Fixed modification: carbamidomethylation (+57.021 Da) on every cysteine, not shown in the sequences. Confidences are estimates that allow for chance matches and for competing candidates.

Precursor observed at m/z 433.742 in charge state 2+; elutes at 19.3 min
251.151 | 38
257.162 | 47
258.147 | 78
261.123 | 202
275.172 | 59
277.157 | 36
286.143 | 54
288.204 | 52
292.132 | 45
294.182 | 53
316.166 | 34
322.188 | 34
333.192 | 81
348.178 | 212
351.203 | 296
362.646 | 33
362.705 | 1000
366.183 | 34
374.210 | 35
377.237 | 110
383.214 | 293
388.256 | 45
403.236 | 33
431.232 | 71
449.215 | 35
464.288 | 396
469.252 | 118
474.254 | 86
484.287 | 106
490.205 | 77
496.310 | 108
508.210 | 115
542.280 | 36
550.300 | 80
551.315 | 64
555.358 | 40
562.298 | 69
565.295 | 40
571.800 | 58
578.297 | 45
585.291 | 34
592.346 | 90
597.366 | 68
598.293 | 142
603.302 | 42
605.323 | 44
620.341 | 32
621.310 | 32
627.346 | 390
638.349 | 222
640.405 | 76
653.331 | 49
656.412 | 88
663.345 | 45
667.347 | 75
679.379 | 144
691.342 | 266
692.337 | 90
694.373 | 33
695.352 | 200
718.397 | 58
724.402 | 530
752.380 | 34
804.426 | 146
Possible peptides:
  AAPYIGFK (confidence 98%)
Modified residues: none | Molecular formula: C43H63N9O10 | Matched intensity: 40% | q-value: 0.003 | Order not shown by the fragments: F7-K8
Fragment ions: 277.157 = y2-NH3, 294.182 = y2, 333.192 = y3-H2O, 351.203 = y3, 362.705 = y6++, 374.210 = int(PYI), 431.232 = int(PYIG), 464.288 = y4, 578.297 = int(PYIGF), 627.346 = y5, 724.402 = y6

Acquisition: The sample was prepared from Myxococcus xanthus. Experimental condition: material: cells; treatment: biotin 100 µM and cephalexin 35 µg/ml; time: 4 h; medium: 1% CTT liquid medium; extract: streptavidin enrichment of biotinylated proteins, on-bead tryptic digest. Cleavage enzyme: trypsin. Instrument: Orbitrap Exploris 480, HCD.